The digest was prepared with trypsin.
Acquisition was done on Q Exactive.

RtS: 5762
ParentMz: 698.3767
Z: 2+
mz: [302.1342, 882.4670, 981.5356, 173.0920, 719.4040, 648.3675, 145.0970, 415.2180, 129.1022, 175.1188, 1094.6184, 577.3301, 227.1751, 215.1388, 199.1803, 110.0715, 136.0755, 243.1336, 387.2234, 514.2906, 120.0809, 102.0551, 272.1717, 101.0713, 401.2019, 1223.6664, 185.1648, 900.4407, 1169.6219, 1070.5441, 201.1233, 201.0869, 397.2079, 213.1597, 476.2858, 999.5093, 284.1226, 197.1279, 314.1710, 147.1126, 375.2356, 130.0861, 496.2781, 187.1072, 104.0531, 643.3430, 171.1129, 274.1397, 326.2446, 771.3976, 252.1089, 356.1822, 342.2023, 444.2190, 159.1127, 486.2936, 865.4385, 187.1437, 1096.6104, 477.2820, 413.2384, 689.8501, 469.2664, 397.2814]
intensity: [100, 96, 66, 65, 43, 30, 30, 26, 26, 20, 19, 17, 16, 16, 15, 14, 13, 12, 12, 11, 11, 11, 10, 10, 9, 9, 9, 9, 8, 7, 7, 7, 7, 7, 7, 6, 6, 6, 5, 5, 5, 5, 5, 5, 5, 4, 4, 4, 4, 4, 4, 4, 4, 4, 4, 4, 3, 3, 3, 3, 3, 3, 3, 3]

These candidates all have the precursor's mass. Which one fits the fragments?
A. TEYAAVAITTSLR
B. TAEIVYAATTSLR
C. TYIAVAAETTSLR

Answer: B (TAEIVYAATTSLR). The counts of b and y ions that match are 4 for A, 14 for B and 4 for C.

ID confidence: almost certain
Fragment assignments: 175.1188 (y1), 375.2356 (y3), 476.2858 (y4), 577.3301 (y5), 648.3675 (y6), 719.4040 (y7), 882.4670 (y8), 981.5356 (y9), 1094.6184 (y10), 1223.6664 (y11), 173.0920 (b2), 302.1342 (b3), 415.2180 (b4), 514.2906 (b5), 865.4385 (y8-17), 284.1226 (b3-18), 397.2079 (b4-18), 496.2781 (b5-18), 145.0970 (a2), 274.1397 (a3), 387.2234 (a4), 486.2936 (a5), 185.1648 (internal IV-28), 201.0869 (internal AE), 201.1233 (internal SL), 213.1597 (internal IV), 215.1388 (internal EI-28), 243.1336 (internal EI), 314.1710 (internal AEI), 342.2023 (internal EIV), 413.2384 (internal AEIV), 102.0551 (imm. E), 136.0755 (imm. Y)